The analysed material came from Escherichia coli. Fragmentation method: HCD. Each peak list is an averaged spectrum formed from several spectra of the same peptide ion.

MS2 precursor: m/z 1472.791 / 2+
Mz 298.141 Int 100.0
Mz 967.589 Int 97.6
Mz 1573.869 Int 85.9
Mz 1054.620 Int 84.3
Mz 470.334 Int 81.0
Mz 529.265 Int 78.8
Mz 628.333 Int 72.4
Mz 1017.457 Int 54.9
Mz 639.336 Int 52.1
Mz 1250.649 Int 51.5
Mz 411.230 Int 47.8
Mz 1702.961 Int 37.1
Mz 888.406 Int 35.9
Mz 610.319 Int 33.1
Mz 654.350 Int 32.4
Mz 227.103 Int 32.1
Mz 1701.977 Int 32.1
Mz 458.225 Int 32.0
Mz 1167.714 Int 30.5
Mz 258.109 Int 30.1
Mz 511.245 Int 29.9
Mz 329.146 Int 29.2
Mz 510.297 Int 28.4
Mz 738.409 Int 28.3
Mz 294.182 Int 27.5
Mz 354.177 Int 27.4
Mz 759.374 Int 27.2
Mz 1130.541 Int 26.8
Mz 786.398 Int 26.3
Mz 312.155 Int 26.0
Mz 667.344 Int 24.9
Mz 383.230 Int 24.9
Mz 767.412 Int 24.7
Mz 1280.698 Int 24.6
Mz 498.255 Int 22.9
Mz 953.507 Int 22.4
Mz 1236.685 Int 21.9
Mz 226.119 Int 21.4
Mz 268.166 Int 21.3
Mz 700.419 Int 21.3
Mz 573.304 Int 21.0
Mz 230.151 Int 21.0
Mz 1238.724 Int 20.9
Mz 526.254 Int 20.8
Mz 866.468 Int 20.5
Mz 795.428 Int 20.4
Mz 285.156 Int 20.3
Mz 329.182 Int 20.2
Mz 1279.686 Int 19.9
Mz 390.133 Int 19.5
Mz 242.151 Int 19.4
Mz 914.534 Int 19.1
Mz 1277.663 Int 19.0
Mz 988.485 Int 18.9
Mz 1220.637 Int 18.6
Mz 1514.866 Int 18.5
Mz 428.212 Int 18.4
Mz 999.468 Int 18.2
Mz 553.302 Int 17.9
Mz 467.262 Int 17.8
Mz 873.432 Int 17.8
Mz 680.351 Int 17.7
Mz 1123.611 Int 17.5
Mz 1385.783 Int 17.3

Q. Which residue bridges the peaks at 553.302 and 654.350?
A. The gap comes to 101.048. The residue that fits is threonine (T), residue mass 101.048.

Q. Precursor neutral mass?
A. It comes to 2943.567 Da, via (m/z − 1.00728) × 2.

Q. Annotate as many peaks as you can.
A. 294.182 [y2], 553.302 [y5], 654.350 [y6], 953.507 [y8], 1250.649 [y11], 1573.869 [y14], 1701.977 [y15], 329.182 [b3], 458.225 [b4], 529.265 [b5], 628.333 [b6], 759.374 [b7], 888.406 [b8], 1017.457 [b9], 1130.541 [b10], 312.155 [b3-17], 511.245 [b5-18], 610.319 [b6-18], 298.141 [int(PAE)], 329.146 [int(QEA)], 390.133 [int(MEE)], 411.230 [int(LPAE)], 428.212 [int(QEAV)], 1702.961 [y15 M+1]

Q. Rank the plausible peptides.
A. SLQEAVMEEIIKPILPAEWLTSATKF, probability 99%

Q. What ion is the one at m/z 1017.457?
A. Identity of m/z 1017.457: b9 - the first 9 residues (SLQEAVMEE), charge 1+.

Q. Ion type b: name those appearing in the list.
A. b3, b4, b5, b6, b7, b8, b9 and b10.